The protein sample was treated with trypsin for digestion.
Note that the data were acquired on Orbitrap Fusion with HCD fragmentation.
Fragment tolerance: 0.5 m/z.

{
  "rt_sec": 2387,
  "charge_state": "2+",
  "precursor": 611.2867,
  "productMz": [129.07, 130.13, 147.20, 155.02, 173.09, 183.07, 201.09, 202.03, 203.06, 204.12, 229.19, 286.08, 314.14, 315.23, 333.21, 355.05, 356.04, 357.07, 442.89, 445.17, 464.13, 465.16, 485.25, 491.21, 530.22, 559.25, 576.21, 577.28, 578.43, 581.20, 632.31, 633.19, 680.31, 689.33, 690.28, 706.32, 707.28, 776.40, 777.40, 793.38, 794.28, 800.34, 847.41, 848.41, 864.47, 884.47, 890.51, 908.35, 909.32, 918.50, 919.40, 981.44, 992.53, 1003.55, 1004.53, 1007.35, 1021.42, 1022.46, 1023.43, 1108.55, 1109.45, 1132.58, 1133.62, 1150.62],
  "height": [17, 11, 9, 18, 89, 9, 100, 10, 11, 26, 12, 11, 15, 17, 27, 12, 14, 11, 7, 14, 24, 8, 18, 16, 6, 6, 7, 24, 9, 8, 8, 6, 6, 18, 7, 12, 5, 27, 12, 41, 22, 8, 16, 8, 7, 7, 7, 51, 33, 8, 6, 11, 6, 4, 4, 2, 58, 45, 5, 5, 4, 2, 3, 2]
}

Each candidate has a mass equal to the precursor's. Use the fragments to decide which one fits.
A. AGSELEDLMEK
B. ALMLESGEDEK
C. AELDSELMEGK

Select C (AELDSELMEGK). Matched b and y ions per candidate: 4 for A, 5 for B and 13 for C.

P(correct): 0.99
Interpreted peaks:
  129.07 y1-H2O
  147.20 y1
  173.09 a2
  183.07 b2-H2O
  201.09 b2
  204.12 y2
  286.08 a3
  314.14 b3
  315.23 y3-H2O
  333.21 y3
  464.13 y4
  465.16 y4+i
  559.25 y5-H2O
  576.21 y10²⁺
  577.28 y5
  578.43 y5+i
  689.33 y6-NH3
  690.28 y6-NH3+i
  706.32 y6
  707.28 y6+i
  776.40 y7-NH3
  777.40 y7-NH3+i
  793.38 y7
  794.28 y7+i
  890.51 y8-H2O
  908.35 y8
  909.32 y8+i
  1003.55 y9-H2O
  1021.42 y9
  1022.46 y9+i
  1132.58 y10-H2O
  1133.62 y10-NH3
  1150.62 y10